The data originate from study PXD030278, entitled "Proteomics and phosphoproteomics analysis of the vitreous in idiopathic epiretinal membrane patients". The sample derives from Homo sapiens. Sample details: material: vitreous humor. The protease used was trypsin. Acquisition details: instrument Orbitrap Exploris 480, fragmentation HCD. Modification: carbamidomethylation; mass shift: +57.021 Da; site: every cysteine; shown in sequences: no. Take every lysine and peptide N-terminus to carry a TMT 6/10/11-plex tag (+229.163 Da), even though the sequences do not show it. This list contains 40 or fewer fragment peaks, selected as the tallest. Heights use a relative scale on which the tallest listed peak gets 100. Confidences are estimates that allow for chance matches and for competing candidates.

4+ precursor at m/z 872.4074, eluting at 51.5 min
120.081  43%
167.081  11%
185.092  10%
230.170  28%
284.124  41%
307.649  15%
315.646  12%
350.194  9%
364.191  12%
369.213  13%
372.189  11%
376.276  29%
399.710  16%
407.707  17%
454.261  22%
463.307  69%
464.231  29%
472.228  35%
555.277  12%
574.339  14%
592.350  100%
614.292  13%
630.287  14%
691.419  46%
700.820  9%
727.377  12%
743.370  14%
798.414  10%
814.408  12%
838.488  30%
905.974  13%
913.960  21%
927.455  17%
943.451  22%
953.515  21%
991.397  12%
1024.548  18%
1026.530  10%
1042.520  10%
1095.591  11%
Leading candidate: SHCIAEVENDEM[Oxidation]PADLPSLAADFVESK and a calcium ion in place of two protons (+37.947 Da), position not fixed by the fragments (low, 60%) / SH[Oxidation]CIAEVENDEMPADLPSLAADFVESK plus a calcium ion in place of two protons (+37.947 Da), site not determined (very low, 25%)
Too few site-determining ions to place the modification firmly.
From protein: Albumin (ALB, P02768); Species: Homo sapiens; Observed mass: 3485.600 Da
Peak labels (first sequence): 120.081 -> immonium F, 167.081 -> internal PS-H2O, 185.092 -> internal PS, 230.170 -> tag ion, 307.649 -> b3^2, 364.191 -> b4^2, 369.213 -> internal PSLA, 376.276 -> y1, 399.710 -> b5^2, 454.261 -> b2, 463.307 -> y2, 464.231 -> b6^2, 555.277 -> internal PSLAAD, 574.339 -> y3-H2O, 592.350 -> y3, 614.292 -> b3, 691.419 -> y4, 727.377 -> b4, 798.414 -> b5, 838.488 -> y5, 913.960 -> y15^2, 927.455 -> b6, 953.515 -> y6, 991.397 -> b15^2, 1024.548 -> y7, 1026.530 -> b7, 1095.591 -> y8